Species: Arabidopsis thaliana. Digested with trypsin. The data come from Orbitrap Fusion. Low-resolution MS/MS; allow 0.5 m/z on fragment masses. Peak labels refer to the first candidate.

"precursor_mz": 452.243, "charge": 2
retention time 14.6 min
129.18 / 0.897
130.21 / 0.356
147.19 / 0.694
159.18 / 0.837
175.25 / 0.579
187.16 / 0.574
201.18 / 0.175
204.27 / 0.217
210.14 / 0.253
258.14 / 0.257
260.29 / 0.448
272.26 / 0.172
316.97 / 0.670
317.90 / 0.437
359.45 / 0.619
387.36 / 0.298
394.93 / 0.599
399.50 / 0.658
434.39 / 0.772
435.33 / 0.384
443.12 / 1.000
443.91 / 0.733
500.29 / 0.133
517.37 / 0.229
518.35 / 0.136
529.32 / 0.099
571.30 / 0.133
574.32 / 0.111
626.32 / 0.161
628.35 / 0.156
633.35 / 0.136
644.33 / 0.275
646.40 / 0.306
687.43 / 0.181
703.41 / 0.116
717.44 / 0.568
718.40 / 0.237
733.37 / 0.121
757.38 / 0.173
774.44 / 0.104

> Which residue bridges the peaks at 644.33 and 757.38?
The gap is 113.05, which matches leucine or isoleucine (L/I), residue mass 113.08.

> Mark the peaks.
147.19 [y1 +K], 260.29 [y2 +L], 517.37 [y4 +KE], 646.40 [y5 +E], 717.44 [y6 +A], 359.45 [y6++], 394.93 [y7++ +A], 187.16 [b2 +DA], 258.14 [b3 +A], 644.33 [b6 +EKE], 757.38 [b7 +L], 129.18 [y1-H2O], 626.32 [b6-H2O], 159.18 [a2], 443.12 [precursor-H2O++], 718.40 [y6 M+1]

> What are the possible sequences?
DAAEKELK
Confidence: good, 90%

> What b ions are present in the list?
b2, b3, b6 and b7.

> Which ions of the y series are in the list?
y1, y2, y4, y5, y6 and y7.